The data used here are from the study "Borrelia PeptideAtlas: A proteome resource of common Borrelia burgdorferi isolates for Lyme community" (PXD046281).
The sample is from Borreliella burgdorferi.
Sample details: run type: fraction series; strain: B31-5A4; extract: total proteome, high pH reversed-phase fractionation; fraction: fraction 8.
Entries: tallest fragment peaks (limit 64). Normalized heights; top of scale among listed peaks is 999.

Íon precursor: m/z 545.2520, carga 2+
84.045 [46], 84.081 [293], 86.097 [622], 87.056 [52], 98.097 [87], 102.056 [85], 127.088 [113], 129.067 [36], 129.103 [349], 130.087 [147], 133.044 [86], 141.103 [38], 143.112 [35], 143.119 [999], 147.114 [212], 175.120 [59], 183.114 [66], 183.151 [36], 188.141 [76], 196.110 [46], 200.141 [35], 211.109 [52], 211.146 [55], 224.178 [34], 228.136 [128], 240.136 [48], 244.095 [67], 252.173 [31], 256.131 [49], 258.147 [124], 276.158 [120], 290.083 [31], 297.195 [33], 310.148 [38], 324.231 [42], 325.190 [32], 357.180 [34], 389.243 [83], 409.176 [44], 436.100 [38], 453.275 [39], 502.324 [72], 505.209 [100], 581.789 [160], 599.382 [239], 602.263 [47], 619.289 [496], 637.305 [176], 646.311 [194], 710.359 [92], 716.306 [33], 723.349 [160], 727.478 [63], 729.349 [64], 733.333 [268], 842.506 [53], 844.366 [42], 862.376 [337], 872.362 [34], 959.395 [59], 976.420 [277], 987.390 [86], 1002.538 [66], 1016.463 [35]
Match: [Acetyl]-GKENN[Deamidated]LDEK
Posterior probability: 0.70
Runners-up: [Acetyl]-GKEN[Deamidated]NLDEK (prob. 0.15)
Observed mass: 1088.489 Da
Fragment assignments, taking the likeliest candidate:
- imm. E-H2O, 84.045
- imm. K-NH3, 84.081
- imm. L/I, 86.097
- imm. N, 87.056
- imm. E, 102.056
- y1-H2O, 129.103
- y1-NH3, 130.087
- y1, 147.114
- a2, 200.141
- b2-NH3, 211.109
- b2, 228.136
- y2-H2O, 258.147
- y2, 276.158
- y5++, 310.148
- b3, 357.180
- y5-NH3, 602.263
- y5, 619.289
- y6-NH3, 716.306
- y6, 733.333
- y7-H2O, 844.366
- y7, 862.376